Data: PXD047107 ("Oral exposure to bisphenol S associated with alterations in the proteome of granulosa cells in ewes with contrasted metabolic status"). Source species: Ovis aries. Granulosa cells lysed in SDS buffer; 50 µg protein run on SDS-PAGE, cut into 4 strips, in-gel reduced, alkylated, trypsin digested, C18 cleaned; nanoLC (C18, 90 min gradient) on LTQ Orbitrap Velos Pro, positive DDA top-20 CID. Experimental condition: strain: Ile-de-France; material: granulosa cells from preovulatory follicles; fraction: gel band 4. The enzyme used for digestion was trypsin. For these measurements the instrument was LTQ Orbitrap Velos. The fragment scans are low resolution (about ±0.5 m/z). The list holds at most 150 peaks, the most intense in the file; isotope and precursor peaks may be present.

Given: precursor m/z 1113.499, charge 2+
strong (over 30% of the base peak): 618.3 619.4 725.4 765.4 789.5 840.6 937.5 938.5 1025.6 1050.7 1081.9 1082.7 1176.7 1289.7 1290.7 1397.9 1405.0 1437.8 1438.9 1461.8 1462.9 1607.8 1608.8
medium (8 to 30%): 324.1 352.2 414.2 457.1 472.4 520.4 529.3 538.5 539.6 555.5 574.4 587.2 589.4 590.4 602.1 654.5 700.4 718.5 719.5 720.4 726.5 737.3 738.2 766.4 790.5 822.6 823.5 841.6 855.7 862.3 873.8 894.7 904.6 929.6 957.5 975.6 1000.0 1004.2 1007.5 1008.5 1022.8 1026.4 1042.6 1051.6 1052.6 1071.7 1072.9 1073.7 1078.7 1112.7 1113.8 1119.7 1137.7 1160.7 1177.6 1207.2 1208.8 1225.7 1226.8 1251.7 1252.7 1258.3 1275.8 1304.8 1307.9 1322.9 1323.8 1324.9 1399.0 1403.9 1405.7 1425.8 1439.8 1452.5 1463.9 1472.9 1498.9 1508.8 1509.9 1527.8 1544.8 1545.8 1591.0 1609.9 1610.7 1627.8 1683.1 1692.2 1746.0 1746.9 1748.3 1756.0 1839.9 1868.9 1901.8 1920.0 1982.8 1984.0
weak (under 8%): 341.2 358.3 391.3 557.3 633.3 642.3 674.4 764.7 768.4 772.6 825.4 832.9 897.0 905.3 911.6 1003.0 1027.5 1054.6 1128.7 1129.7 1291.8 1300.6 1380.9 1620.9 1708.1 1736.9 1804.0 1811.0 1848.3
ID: (+57.02)-FFEHFGDLSNADAVM(+15.99)NNPK
Confidence: 60%
Competing matches: FFE(+57.02)HFGDLSNADAVM(+15.99)NNPK, probability 10%; FFEH(+57.02)FGDLSNADAVM(+15.99)NNPK, probability 5%
These differ only in where the modification sits.
Fragment matches (best match): y(3)-NH3 = 341.2; b(2) = 352.2; y(3) = 358.3; y(4) = 472.4; a(4) = 590.4; b(4) = 618.3; y(6)-H2O = 700.4; y(6) = 718.5; y(6) M+1 = 719.5; b(5) = 765.4; b(5) M+1 = 766.4; y(7)-NH3 = 772.6; y(7) = 789.5; y(7) M+1 = 790.5; b(6) = 822.6; b(6) M+1 = 823.5; y(16)++ = 873.8; y(8) = 904.6; b(7) = 937.5; b(7) M+1 = 938.5; y(9)-H2O = 957.5; y(9) = 975.6; b(8) = 1050.7; b(8) M+1 = 1051.6; b(9)-H2O = 1119.7; b(9) = 1137.7; y(11) = 1176.7; y(11) M+1 = 1177.6; b(10) = 1251.7; b(10) M+1 = 1252.7; y(12) = 1289.7; y(12) M+1 = 1290.7; b(11)-H2O = 1304.8; b(12) = 1437.8; b(12) M+1 = 1438.9; y(14) = 1461.8; y(14) M+1 = 1462.9; b(13) = 1508.8; b(14) = 1607.8; y(15) = 1608.8; y(15) M+1 = 1609.9; b(15)-H2O = 1736.9; y(16) = 1746.0; y(16) M+1 = 1746.9; b(16) = 1868.9; b(17) = 1982.8; b(17) M+1 = 1984.0